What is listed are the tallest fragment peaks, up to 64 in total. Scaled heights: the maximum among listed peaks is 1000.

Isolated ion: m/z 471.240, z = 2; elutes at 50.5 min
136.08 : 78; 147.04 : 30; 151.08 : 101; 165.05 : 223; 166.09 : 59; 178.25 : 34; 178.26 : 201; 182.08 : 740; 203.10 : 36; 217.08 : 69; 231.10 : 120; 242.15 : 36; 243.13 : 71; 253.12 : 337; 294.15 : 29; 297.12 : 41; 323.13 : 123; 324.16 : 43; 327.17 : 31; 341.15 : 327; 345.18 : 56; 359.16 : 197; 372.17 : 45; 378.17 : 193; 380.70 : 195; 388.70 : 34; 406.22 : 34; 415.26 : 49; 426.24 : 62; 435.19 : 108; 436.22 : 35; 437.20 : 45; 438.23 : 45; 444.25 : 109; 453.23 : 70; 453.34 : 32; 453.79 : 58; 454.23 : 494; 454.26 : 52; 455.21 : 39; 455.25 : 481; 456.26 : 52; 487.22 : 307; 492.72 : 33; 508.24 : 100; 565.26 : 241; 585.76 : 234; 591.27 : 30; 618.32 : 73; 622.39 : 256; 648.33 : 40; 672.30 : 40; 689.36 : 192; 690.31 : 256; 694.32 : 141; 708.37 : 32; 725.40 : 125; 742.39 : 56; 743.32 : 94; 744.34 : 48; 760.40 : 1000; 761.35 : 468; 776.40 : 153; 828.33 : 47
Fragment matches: immonium Y (136.08), y1 (182.08), y2 (253.12), y3 (324.16), b5-17 (438.23), y4 (487.22), b6 (618.32), b7 (689.36), b8-18 (742.39), b8 (760.40)
Assignment: QVAGVYAAY
ID confidence: moderate
Not ruled out: AGALAAYAAY, very weak
Another sequence also explains some of the peaks.
Precursor neutral mass: 940.465 Da
Probable co-eluting peptide: TEFGPGTAY (2+), giving b2 (231.10), b3 (378.17), b4 (435.19), y5 (508.24), y6 (565.26), b7 (690.31), b8 (761.35)

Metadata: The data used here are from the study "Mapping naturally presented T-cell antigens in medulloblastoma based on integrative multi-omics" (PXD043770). The sample was taken from Homo sapiens. The sample: material: brain tumor tissue; clinical group: medulloblastoma; extract: HLA class I immunoprecipitation (W6/32). No enzymatic digestion preceded the measurement of these peptides. The instrument in this experiment was Orbitrap Fusion Lumos; ions were fragmented by CID.